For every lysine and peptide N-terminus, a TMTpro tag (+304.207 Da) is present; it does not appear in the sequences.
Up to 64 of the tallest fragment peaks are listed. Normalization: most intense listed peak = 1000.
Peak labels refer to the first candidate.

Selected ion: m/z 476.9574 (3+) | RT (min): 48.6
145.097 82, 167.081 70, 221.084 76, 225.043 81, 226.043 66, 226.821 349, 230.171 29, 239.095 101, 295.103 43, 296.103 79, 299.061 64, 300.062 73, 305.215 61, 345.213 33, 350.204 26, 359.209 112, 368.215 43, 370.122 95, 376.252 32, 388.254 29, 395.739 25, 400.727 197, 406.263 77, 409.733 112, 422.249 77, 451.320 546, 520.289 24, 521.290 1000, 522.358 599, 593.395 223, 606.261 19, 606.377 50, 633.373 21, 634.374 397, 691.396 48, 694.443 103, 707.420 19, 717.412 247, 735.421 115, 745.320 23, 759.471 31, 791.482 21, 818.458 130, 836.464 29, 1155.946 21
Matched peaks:
| m/z | ion |
|---|---|
| 521.290 | b2 |
| 522.358 | y2 |
| 451.320 | y1 |
| 634.374 | b3 |
| 717.412 | b4-H2O |
| 593.395 | y3 |
| 818.458 | b5-H2O |
| 735.421 | b4 |
| 694.443 | y4 |
| 406.263 | b1 |
| 305.215 | tag ion |
| 606.377 | a3 |
| 836.464 | b5 |
Top candidate: TDLTTAAK (99%)
Modified residues: only the fixed ones | Formula: C50[13C]14H111N11[15N]4O20 | Precursor error: +1.6 ppm | Explained intensity: 63% | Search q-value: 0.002 | From protein: Lipoprotein (Bd2371, Q6MKL7) | Protein's organism: Bdellovibrio bacteriovorus | Observed mass: 1427.850 Da | Residues whose order the peaks leave open: none

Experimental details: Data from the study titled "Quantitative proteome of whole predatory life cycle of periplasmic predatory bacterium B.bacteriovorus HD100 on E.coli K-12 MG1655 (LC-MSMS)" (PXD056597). The sample is from Bdellovibrio bacteriovorus HD100. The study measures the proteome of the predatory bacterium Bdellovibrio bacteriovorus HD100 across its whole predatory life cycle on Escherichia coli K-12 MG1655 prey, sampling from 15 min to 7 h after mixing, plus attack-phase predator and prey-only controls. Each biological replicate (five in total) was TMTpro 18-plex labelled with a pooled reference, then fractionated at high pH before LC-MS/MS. Experimental condition: strain: HD100 and K-12 MG1655; material: cell pellet; genotype: wild type; medium: Ca/HEPES buffer. enzyme=trypsin. MS used: Orbitrap Fusion Lumos.